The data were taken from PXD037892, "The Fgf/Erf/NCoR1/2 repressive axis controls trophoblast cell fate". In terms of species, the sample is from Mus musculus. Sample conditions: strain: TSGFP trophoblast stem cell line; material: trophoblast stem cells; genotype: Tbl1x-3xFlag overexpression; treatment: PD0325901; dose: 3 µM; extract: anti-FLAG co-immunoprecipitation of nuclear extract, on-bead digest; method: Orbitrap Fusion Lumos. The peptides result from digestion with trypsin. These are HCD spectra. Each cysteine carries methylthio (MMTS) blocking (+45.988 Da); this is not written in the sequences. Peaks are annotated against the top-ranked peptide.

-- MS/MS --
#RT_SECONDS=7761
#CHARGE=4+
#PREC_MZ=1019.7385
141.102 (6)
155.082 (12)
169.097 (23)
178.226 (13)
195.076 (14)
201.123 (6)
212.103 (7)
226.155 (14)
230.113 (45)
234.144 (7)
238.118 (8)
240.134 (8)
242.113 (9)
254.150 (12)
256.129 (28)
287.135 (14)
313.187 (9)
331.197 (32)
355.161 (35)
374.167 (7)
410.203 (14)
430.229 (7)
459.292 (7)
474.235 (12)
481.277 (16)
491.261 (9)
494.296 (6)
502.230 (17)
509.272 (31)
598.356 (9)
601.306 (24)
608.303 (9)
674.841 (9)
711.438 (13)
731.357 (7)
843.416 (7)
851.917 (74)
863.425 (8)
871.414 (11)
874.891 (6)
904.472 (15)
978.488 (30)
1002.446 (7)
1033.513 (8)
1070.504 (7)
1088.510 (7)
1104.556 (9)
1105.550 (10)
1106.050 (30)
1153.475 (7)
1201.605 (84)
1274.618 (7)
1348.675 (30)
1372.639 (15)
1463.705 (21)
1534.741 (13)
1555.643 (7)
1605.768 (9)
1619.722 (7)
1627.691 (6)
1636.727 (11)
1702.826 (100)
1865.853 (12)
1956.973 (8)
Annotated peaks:
* 141.10 = int PA-CO
* 155.08 = int PG
* 169.10 = int PA
* 212.10 = b(2)-H2O
* 226.16 = int KP
* 230.11 = b(2)
* 234.14 = y(2)
* 238.12 = int PAS-H2O
* 240.13 = int PAA
* 242.11 = int SPG
* 254.15 = int PGV
* 256.13 = int PAS
* 287.14 = b(3)
* 313.19 = y(3)-H2O
* 331.20 = y(3)
* 355.16 = int PAAD
* 374.17 = b(4)
* 410.20 = int PASPG
* 430.23 = int SDVK
* 459.29 = y(4)
* 502.23 = int PAADF
* 509.27 = int PASPGV
* 601.31 = y(11)++
* 674.84 = y(12)++
* 851.92 = y(16)++
* 874.89 = b(17)-H2O++
* 904.47 = y(8)
* 978.49 = y(19)++
* 1033.51 = y(9)
* 1104.56 = y(10)
* 1105.55 = y(10) iso1
* 1106.05 = y(22)++
* 1201.61 = y(11)
* 1348.68 = y(12)
* 1463.71 = y(13)
* 1534.74 = y(14)
* 1605.77 = y(15)
* 1702.83 = y(16)
* 1865.85 = b(18)
Likeliest peptide: TQGSSMSVDLESDVKDSVPASPGVPAADFPAETEQSKPSK (very likely)
Calculated mass: 4074.9216 Da; Error: +0.8 ppm; From protein: DNA topoisomerase 2-alpha (Top2a, Q8CCE5); Position in protein: 868-907; Protein's organism: Mus musculus; Measured neutral mass: 4074.925 Da; Order not shown by the fragments: T1-Q2, S5-V18, P19-S21, P22-V24, T33-S36, S39-K40